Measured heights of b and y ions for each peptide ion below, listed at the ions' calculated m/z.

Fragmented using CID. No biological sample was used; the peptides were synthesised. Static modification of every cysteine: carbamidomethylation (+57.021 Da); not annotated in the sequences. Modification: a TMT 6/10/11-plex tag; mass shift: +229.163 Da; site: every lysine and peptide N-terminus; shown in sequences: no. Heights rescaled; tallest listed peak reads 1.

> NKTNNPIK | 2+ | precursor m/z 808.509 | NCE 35
344.213[0.06] (b1)
350.731[0.04] (y4^2)
376.276[1.00] (y1)
407.753[0.01] (y5^2)
458.277[0.24] (y6^2)
489.360[0.20] (y2)
515.806[0.08] (b5^2)
564.332[0.12] (b6^2)
586.413[0.38] (y3)
636.906[0.11] (y7^2)
700.456[0.87] (y4)
701.471[0.17] (b2)
802.519[0.02] (b3)
814.498[0.07] (y5)
915.546[0.04] (y6)
916.562[0.15] (b4)
1030.605[0.36] (b5)
1127.657[0.16] (b6)
1240.741[0.36] (b7)
1272.804[0.03] (y7)

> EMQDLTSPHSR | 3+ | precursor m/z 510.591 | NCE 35
175.119[0.04] (y1)
200.109[0.08] (y3^2)
248.635[0.26] (y4^2)
262.151[0.06] (y2)
292.151[0.13] (y5^2)
342.675[0.07] (y6^2)
359.213[0.09] (b1)
399.210[0.37] (y3)
456.730[0.09] (y8^2)
490.253[0.54] (b2)
496.263[0.91] (y4)
520.760[0.02] (y9^2)
583.295[0.59] (y5)
586.280[0.03] (y10^2)
618.312[0.13] (b3)
634.811[0.08] (b9^2)
678.327[0.06] (b10^2)
684.342[0.72] (y6)
733.339[1.00] (b4)
797.426[0.04] (y7)
846.423[0.25] (b5)
912.453[0.04] (y8)
947.471[0.07] (b6)
1034.503[0.04] (b7)

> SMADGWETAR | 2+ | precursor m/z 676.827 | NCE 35
246.156[0.01] (y2)
317.202[0.06] (b1)
331.666[0.01] (y5^2)
347.204[0.11] (y3)
448.243[0.08] (b2)
476.246[0.02] (y4)
519.280[0.07] (b3)
634.307[1.00] (b4)
662.326[0.08] (y5)
691.328[0.09] (b5)
719.347[0.99] (y6)
834.374[0.06] (y7)
877.408[0.13] (b6)
905.411[0.09] (y8)
1006.450[0.20] (b7)
1036.452[0.08] (y9)
1107.498[0.04] (b8)
1178.535[0.08] (b9)

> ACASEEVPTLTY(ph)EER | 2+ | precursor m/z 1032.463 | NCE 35
301.207[0.02] (b1)
304.162[0.03] (y2)
433.204[0.06] (y3)
461.238[0.07] (b2)
532.275[0.07] (b3)
544.737[0.02] (y8^2)
594.271[0.02] (y9^2)
619.307[0.10] (b4)
658.792[0.03] (y10^2)
676.234[0.05] (y4)
723.313[0.02] (y11^2)
748.350[0.19] (b5)
766.829[0.02] (y12^2)
777.281[0.13] (y5)
802.348[0.03] (y13^2)
877.392[0.61] (b6)
882.363[0.04] (y14^2)
890.366[0.06] (y6)
976.461[1.00] (b7)
991.413[0.24] (y7)
1073.513[0.04] (b8)
1088.466[0.77] (y8)
1174.561[0.08] (b9)
1187.534[0.19] (y9)
1287.645[0.07] (b10)
1316.577[0.04] (y10)
1388.693[0.02] (b11)
1445.620[0.03] (y11)
1532.652[0.05] (y12)
1603.689[0.04] (y13)
1760.765[0.03] (b13)
1763.719[0.02] (y14)
1889.808[0.05] (b14)

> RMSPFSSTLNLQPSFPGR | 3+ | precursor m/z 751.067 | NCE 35
329.193[0.06] (y3)
330.677[0.05] (y6^2)
386.271[0.02] (b1)
424.736[0.02] (b5^2)
468.252[0.02] (b6^2)
476.262[0.03] (y4)
511.768[0.06] (b7^2)
562.292[0.14] (b8^2)
563.294[0.07] (y5)
564.812[0.02] (y10^2)
604.344[0.04] (b3)
615.336[0.01] (y11^2)
618.834[0.10] (b9^2)
658.852[0.02] (y12^2)
660.346[0.85] (y6)
675.856[0.36] (b10^2)
701.397[0.03] (b4)
702.367[0.02] (y13^2)
732.398[0.44] (b11^2)
775.902[0.08] (y14^2)
788.405[0.37] (y7)
796.427[1.00] (b12^2)
844.953[0.01] (b13^2)
848.465[0.02] (b5)
867.944[0.01] (y16^2)
888.469[0.09] (b14^2)
901.489[0.09] (y8)
935.497[0.02] (b6)
962.003[0.05] (b15^2)
1010.530[0.02] (b16^2)
1015.532[0.14] (y9)
1022.529[0.02] (b7)
1039.041[0.07] (b17^2)
1123.577[0.03] (b8)
1128.616[0.03] (y10)
1229.664[0.02] (y11)
1236.661[0.03] (b9)
1350.704[0.03] (b10)
1463.788[0.02] (b11)
1591.846[0.02] (b12)

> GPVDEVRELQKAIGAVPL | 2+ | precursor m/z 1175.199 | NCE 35
598.340[0.04] (b4)
727.382[0.01] (b5)
762.477[0.03] (y12^2)
855.501[0.05] (b11^2)
876.533[0.04] (y14^2)
891.020[0.15] (b12^2)
934.046[0.03] (y15^2)
947.562[0.18] (b13^2)
976.073[0.22] (b14^2)
982.552[0.01] (b7)
983.580[0.01] (y16^2)
997.661[0.09] (y8)
1011.591[0.71] (b15^2)
1061.125[1.00] (b16^2)
1109.652[0.03] (b17^2)
1111.594[0.02] (b8)
1352.737[0.01] (b10)
1523.947[0.01] (y12)
1752.058[0.01] (y14)

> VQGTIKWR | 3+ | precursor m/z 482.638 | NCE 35
175.119[0.18] (y1)
329.239[0.22] (b1)
359.732[0.05] (y3^2)
361.198[0.08] (y2)
416.274[0.06] (y4^2)
457.297[0.15] (b2)
466.798[0.03] (y5^2)
495.308[0.09] (y6^2)
514.319[0.09] (b3)
543.358[1.00] (b6^2)
559.338[0.26] (y7^2)
615.366[0.31] (b4)
636.397[0.78] (b7^2)
718.456[0.04] (y3)
728.450[0.06] (b5)
831.540[0.03] (y4)
932.588[0.01] (y5)
989.609[0.04] (y6)
1117.668[0.04] (y7)

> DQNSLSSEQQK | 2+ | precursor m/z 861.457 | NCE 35
345.197[0.58] (b1)
376.276[0.43] (y1)
424.737[0.04] (y5^2)
473.256[0.15] (b2)
504.334[0.28] (y2)
524.795[0.08] (y7^2)
568.311[0.08] (y8^2)
587.299[0.40] (b3)
625.333[0.02] (y9^2)
632.393[0.57] (y3)
674.331[0.58] (b4)
761.435[0.55] (y4)
787.415[0.53] (b5)
848.468[0.62] (y5)
874.447[0.28] (b6)
935.500[1.00] (y6)
961.479[0.19] (b7)
1048.584[0.32] (y7)
1090.521[0.51] (b8)
1135.616[0.72] (y8)
1218.580[0.51] (b9)
1249.659[0.28] (y9)
1346.639[0.51] (b10)
1377.717[0.49] (y10)

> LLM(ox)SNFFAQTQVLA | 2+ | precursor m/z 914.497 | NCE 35
456.338[0.17] (b2)
690.406[0.67] (b4)
730.409[0.17] (y7)
804.449[1.00] (b5)
877.478[0.33] (y8)
951.517[0.33] (b6)
1098.586[0.50] (b7)
1169.623[0.67] (b8)
1297.681[0.67] (b9)
1398.729[0.33] (b10)

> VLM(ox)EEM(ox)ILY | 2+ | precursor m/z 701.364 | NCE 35
295.165[0.21] (y2)
684.327[0.07] (y5)
847.443[0.07] (b5)
994.479[0.57] (b6)
1107.563[1.00] (b7)